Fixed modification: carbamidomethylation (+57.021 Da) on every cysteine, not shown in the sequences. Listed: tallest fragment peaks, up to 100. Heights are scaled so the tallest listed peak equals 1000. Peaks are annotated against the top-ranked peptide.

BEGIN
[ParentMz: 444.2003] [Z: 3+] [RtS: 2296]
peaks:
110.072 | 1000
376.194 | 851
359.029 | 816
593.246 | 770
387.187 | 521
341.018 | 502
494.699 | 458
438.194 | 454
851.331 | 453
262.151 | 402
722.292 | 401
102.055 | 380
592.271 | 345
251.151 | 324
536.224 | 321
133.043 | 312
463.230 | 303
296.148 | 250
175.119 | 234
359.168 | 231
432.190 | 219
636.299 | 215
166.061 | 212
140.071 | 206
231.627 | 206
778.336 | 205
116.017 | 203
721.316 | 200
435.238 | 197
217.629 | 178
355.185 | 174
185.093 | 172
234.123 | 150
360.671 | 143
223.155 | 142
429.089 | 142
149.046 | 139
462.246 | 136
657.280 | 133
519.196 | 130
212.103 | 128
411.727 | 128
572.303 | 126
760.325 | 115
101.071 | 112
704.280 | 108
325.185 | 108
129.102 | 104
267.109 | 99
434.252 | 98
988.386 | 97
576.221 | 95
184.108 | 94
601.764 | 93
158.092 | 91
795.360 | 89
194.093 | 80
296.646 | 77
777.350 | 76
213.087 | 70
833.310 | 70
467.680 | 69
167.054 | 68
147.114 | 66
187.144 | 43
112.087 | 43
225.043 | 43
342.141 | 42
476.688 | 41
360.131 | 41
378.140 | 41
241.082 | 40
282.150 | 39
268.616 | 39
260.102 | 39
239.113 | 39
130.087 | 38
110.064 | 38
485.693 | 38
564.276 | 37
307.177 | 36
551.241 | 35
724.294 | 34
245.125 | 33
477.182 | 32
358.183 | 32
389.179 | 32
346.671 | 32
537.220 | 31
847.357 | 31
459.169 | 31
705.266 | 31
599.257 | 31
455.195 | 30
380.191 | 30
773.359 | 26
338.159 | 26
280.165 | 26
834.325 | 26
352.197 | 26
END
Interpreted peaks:
- 175.119: y1 +R
- 262.151: y2 +S
- 376.194: y3 +N
- 536.224: y4 +C
- 268.616: y4^2
- 593.246: y5 +G
- 722.292: y6 +E
- 851.331: y7 +E
- 988.386: y8 +H
- 494.699: y8^2
- 551.241: y9^2 +I
- 601.764: y10^2 +T
- 795.360: b7
- 158.092: y1-NH3
- 245.125: y2-NH3
- 358.183: y3-H2O
- 359.168: y3-NH3
- 519.196: y4-NH3
- 260.102: y4-NH3^2
- 576.221: y5-NH3
- 704.280: y6-H2O
- 705.266: y6-NH3
- 485.693: y8-H2O^2
- 212.103: b2-H2O
- 213.087: b2-NH3
- 325.185: b3-H2O
- 462.246: b4-H2O
- 463.230: b4-NH3
- 231.627: b4-H2O^2
- 592.271: b5-NH3
- 296.148: b5-H2O^2
- 721.316: b6-NH3
- 360.671: b6-H2O^2
- 777.350: b7-H2O
- 778.336: b7-NH3
- 389.179: b7-H2O^2
- 101.071: a1
- 438.194: parent-H2O^3
- 223.155: IH-CO internal
- 239.113: HE-CO internal
- 251.151: IH internal
- 267.109: HE internal
- 352.197: TIH internal
- 380.191: IHE internal
- 102.055: imm. E
- 110.072: imm. H
- 112.087: imm. R-NH3
- 133.043: imm. C(cam)
Likeliest peptide: QTIHEEGCNSR
Assignment confidence: 99%
Elemental formula: C51H83N19O21S; Explained intensity: 63%; Backbone bonds with an ion: 10 of 10; Source protein: Gremlin-1 (GREM1, O60565); Residues: 101-111; Species: Homo sapiens

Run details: The specimen is from Homo sapiens. Experimental condition: fraction: 09. Digestion: trypsin. Fragmentation | HCD.